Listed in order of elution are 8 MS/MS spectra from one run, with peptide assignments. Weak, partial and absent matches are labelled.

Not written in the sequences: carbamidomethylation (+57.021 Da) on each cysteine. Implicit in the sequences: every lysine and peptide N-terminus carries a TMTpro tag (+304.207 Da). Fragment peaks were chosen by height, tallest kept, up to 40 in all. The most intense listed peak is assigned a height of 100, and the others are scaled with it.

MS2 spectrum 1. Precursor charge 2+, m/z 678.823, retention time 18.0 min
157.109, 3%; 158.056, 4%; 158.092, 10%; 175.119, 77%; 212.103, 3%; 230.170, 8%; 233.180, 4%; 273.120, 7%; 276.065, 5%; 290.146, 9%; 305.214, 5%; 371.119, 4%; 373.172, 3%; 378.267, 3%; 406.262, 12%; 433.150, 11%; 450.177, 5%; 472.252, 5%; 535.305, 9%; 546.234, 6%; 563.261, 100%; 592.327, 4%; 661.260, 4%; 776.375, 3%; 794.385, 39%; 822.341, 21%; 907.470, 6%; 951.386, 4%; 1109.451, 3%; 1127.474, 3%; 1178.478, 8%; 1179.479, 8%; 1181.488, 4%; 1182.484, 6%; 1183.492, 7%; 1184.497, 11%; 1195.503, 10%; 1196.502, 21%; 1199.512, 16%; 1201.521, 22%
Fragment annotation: 175.12 (y1); 290.15 (y2); 450.18 (y3); 563.26 (y4); 822.34 (y7); 951.39 (y8); 406.26 (b1); 535.31 (b2); 592.33 (b3); 794.39 (b5); 907.47 (b6); 157.11 (y1-18); 158.09 (y1-17); 273.12 (y2-17); 433.15 (y3-17); 546.23 (y4-17); 661.26 (y5-17); 776.38 (b5-18); 378.27 (a1); 276.07 (int. CD); 373.17 (int. GSDL); 305.21 (whole tag)
Best hit: TEGSDLCDR (prob. 99%)

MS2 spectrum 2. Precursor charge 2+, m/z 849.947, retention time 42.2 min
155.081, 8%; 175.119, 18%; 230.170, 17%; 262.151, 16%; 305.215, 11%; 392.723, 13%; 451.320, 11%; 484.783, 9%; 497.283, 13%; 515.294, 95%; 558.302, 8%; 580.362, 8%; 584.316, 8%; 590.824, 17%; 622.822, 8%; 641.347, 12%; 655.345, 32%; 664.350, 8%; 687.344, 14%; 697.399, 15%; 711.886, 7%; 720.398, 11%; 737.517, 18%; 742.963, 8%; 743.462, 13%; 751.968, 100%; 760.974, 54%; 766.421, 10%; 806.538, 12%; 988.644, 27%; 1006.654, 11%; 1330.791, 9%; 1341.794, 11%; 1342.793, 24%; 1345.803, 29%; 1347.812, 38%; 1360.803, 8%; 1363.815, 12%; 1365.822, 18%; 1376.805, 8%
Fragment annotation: 175.12 (y1); 262.15 (y2); 515.29 (y5); 737.52 (b1); 497.28 (y5-18); 584.32 (y6-98); 697.40 (y7-98); 806.54 (b2-98); 305.22 (whole tag)
Best hit: KS(+79.97)LS(+79.97)PGVSR (prob. 98%)

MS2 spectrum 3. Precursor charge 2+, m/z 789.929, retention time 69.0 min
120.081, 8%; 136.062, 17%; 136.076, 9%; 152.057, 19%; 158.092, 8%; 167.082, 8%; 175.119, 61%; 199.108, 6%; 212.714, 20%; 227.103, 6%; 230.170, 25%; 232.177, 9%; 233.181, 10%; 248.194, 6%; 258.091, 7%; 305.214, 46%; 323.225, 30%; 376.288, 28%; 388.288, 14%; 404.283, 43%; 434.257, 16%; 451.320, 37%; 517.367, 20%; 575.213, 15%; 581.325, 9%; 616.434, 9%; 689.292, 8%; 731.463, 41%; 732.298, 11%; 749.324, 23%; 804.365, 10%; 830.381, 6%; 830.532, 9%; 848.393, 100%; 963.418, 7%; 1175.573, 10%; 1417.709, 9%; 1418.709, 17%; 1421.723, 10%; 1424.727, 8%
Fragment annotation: 175.12 (y1); 749.32 (y6); 848.39 (y7); 963.42 (y8); 1175.57 (y10); 404.28 (b1); 517.37 (b2); 616.43 (b3); 731.46 (b4); 830.53 (b5); 158.09 (y1-17); 732.30 (y6-17); 830.38 (y7-18); 376.29 (a1); 258.09 (int. PC); 575.21 (int. PCTTD); 305.21 (whole tag)
Best hit: VLVDVPCTTDR (prob. 99%)

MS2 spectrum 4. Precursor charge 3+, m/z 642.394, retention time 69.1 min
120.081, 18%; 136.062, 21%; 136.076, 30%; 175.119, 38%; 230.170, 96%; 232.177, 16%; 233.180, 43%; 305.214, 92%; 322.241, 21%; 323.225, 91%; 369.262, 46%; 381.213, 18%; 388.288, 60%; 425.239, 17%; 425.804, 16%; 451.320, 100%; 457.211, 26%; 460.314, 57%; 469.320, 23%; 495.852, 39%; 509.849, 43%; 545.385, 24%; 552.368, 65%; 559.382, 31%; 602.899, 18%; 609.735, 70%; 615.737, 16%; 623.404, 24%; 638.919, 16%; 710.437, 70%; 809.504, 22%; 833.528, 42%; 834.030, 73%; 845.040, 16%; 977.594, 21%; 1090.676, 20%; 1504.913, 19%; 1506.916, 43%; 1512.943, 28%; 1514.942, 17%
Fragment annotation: 451.32 (y1); 552.37 (y2); 623.40 (y3); 710.44 (y4); 809.50 (y5); 369.26 (b1^2); 425.80 (b2^2); 977.59 (y7-98); 1090.68 (y8-98); 460.31 (b3-98^2); 509.85 (b4-98^2); 559.38 (b5-98^2); 602.90 (b6-98^2); 609.74 (precursor-98^3); 305.21 (whole tag)
Best hit: KIS(+79.97)VVSATK (prob. 99%)

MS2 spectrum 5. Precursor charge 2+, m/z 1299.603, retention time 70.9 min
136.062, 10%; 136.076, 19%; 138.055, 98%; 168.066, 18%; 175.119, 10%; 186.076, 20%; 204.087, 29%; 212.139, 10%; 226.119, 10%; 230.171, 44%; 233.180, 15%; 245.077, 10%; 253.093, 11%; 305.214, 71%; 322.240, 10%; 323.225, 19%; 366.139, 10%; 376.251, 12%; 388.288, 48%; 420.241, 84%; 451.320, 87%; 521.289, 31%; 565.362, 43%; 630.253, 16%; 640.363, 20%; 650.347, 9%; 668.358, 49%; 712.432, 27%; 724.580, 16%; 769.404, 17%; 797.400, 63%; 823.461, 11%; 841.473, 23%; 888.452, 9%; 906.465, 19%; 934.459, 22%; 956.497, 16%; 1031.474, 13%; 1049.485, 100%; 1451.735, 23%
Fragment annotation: 451.32 (y1); 565.36 (y2); 712.43 (y3); 841.47 (y4); 956.50 (y5); 420.24 (b1); 521.29 (b2); 668.36 (b3); 797.40 (b4); 934.46 (b5); 1049.49 (b6); 823.46 (y4-18); 1451.74 (y10-98); 650.35 (b3-18); 1031.47 (b6-18); 640.36 (a3); 769.40 (a4); 906.47 (a5); 245.08 (int. DE); 253.09 (int. HD); 305.21 (whole tag)
Best hit: DTFEHDPS(+79.97)ESIDEFNK (prob. 55%); DTFEHDPSES(+79.97)IDEFNK (prob. 40%)
Same sequence; the site is what is uncertain.

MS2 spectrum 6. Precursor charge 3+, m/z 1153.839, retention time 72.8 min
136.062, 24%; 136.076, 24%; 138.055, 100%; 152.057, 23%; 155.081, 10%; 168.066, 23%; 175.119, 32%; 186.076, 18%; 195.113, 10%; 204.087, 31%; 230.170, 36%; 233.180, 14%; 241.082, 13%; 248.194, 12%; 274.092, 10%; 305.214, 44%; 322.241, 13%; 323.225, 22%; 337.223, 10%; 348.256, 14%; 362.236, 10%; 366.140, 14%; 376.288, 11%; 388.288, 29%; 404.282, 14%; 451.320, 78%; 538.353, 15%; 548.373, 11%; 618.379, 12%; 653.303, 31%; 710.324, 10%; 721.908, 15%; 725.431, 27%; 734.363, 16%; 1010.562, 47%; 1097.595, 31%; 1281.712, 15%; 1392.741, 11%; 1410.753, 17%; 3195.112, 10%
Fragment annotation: 175.12 (y1); 725.43 (y7); 1010.56 (y10); 1097.60 (y11); 1281.71 (y13); 1410.75 (y14); 362.24 (b1); 734.36 (b4); 1392.74 (y14-18); 653.30 (b10-98^2); 710.32 (b11-98^2); 136.08 (immonium Y); 305.21 (whole tag)
Best hit: GQEDS(+79.97)SRGSDNSS(+79.97)YDEALSPTSPGPLSVR (prob. 15%); GQEDSS(+79.97)RGSDNSS(+79.97)YDEALSPTSPGPLSVR (prob. 10%); GQEDSSRGS(+79.97)DNSS(+79.97)YDEALSPTSPGPLSVR (prob. 10%); GQEDS(+79.97)SRGSDNSSY(+79.97)DEALSPTSPGPLSVR (prob. 10%)
Same sequence; the site is what is uncertain.

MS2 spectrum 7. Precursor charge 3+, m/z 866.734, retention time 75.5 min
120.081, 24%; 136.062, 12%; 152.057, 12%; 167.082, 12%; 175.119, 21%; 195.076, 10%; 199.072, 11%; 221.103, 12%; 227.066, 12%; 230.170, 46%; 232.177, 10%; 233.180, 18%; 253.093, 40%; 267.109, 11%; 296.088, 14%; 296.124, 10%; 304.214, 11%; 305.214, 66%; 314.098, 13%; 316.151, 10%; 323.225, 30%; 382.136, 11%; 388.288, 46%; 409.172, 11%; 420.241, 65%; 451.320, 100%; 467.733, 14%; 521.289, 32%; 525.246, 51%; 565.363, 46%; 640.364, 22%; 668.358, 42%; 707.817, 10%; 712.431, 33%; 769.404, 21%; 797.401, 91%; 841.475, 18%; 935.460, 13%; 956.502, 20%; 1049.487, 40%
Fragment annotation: 451.32 (y1); 565.36 (y2); 712.43 (y3); 841.48 (y4); 956.50 (y5); 420.24 (b1); 521.29 (b2); 668.36 (b3); 797.40 (b4); 467.73 (b5^2); 1049.49 (b6); 525.25 (b6^2); 640.36 (a3); 769.40 (a4); 253.09 (int. HD); 267.11 (int. EH); 382.14 (int. EHD); 120.08 (immonium F); 305.21 (whole tag)
Best hit: DTFEHDPSES(+79.97)IDEFNK (prob. 55%); DTFEHDPS(+79.97)ESIDEFNK (prob. 45%)
Same sequence; the site is what is uncertain.

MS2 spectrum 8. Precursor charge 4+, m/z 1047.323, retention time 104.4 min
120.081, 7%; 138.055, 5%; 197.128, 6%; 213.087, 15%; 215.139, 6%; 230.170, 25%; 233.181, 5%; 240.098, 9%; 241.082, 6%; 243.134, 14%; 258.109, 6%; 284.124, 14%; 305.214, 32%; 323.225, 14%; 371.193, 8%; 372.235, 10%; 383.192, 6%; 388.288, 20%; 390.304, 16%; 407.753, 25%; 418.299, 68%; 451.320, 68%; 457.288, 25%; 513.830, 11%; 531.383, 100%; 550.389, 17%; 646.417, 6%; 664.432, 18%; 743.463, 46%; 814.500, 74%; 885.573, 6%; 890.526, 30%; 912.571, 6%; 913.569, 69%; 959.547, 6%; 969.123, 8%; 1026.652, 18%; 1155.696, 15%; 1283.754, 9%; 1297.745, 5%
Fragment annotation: 451.32 (y1); 550.39 (y2); 664.43 (y3); 890.53 (y5); 418.30 (b1); 531.38 (b2); 743.46 (b4); 814.50 (b5); 913.57 (b6); 1026.65 (b7); 1155.70 (b8); 1283.75 (b9); 646.42 (y3-18); 959.55 (y6-98); 969.12 (y9-98^2); 390.30 (a1); 885.57 (a6); 197.13 (int. LT-18); 213.09 (int. PD); 215.14 (int. LT); 240.10 (int. EQ-18); 243.13 (int. LE); 258.11 (int. EQ); 284.12 (int. PDA); 371.19 (int. LEQ); 383.19 (int. PDAV); 305.21 (whole tag)
Best hit: LLPDAVLEQLTTAS(+79.97)EADIKKS(+79.97)PENVK (prob. 40%); LLPDAVLEQLT(+79.97)TASEADIKKS(+79.97)PENVK (prob. 30%); LLPDAVLEQLTT(+79.97)ASEADIKKS(+79.97)PENVK (prob. 25%)
Same sequence; the site is what is uncertain.

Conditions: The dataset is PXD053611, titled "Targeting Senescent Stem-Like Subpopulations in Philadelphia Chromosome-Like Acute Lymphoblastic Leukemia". The sample material stems from Mus musculus. Sample details: run type: fraction series; material: leukemia cells from xenograft; health: CRLF2-rearranged Ph-like B-cell acute lymphoblastic leukemia; treatment: ruxolitinib in vivo; extract: TiO2 phosphopeptide enrichment; mixed channels: ruxolitinib 0, 3, 7, 28, 56 days in two xenograft models; fraction: 15. Protein cleavage by trypsin. Fragment spectra were generated by HCD and measured on Q Exactive HF.